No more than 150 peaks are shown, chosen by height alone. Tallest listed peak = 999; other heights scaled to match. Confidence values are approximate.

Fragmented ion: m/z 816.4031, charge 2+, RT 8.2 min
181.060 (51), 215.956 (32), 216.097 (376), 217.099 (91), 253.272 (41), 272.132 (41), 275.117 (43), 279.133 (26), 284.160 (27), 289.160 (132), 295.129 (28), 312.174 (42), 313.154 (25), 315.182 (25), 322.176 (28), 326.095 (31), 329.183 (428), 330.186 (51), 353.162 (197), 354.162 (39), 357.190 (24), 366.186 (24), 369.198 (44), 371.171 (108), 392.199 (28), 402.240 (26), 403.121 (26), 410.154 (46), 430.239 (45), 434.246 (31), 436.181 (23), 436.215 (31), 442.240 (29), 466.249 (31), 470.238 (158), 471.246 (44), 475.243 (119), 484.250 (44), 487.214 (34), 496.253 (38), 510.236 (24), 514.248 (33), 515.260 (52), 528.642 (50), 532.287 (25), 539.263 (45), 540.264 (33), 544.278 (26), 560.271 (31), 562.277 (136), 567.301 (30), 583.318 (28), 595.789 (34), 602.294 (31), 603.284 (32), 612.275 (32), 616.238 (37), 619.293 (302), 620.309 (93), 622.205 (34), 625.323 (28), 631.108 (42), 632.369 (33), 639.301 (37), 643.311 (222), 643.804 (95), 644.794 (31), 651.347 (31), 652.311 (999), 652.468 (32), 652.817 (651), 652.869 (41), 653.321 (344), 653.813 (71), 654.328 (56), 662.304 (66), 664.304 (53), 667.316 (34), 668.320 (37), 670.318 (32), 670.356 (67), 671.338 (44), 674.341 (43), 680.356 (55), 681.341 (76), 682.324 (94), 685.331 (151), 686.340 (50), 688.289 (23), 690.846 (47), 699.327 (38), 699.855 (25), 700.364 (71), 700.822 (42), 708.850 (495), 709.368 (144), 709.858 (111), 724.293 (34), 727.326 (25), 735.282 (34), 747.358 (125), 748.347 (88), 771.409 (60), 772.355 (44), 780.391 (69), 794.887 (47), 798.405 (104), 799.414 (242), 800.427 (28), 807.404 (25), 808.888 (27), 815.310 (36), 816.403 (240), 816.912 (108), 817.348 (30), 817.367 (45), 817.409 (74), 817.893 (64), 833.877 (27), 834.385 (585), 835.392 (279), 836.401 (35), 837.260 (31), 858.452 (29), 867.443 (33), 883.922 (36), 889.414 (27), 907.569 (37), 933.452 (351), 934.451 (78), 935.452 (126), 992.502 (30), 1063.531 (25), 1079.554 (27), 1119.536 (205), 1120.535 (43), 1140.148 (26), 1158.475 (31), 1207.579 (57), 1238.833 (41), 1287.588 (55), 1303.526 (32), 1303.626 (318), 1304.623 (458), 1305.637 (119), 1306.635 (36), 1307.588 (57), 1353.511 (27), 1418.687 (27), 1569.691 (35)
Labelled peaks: 289.160 y2 +NR, 475.243 y3 +W, 562.277 y4 +S, 619.293 y5 +G, 747.358 y6 +Q, 834.385 y7 +S, 933.452 y8 +V, 1119.536 y9 +W, 560.271 y9^2, 1303.626 y11 +PS, 652.311 y11^2, 708.850 y12^2 +L, 216.097 b2 +SQ, 329.183 b3 +L, 798.405 b7, 272.132 y2-NH3, 643.311 y11-H2O^2, 643.804 y11-NH3^2, 699.855 y12-H2O^2, 681.341 b6-H2O, 682.324 b6-NH3, 780.391 b7-H2O, 867.443 b8-H2O, 807.404 p-H2O^2, 816.403 p^2, 353.162 internal PSW-H2O, 371.171 internal PSW, 470.238 internal PSWV, 685.331 internal PSWVSQ, 217.099 b2 13C, 330.186 b3 13C, 354.162 internal PSW-H2O 13C, 652.817 y11^2 13C, 653.321 y11^2 13C2, 686.340 internal PSWVSQ 13C, 816.912 p^2 13C, 817.409 p^2 13C2, 835.392 y7 13C, 836.401 y7 13C2, 934.451 y8 13C, 1120.535 y9 13C, 1304.623 y11 13C, 1305.637 y11 13C2, 1306.635 y11 13C3
Peptide: SQLPSWVSQGSWNR
Est. probability: 99%
Molecular formula: C72H106N22O22; Calculated mass: 1630.7852 Da; Mass error: +3.9 ppm; Backbone bonds with an ion: 10 of 13; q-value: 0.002; Measured neutral mass: 1630.792 Da; Residues whose order the peaks leave open: S1-Q2, P4-S5, N13-R14

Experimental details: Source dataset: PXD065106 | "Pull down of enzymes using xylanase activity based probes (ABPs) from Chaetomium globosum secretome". This one is from Chaetomium globosum. Experimental condition: material: secretome; medium: Mandels medium with 10 g/L arabinoxylan; extract: streptavidin bead pull-down, tryptic digest. Peptides were generated by digestion with trypsin. Source instrument: timsTOF HT.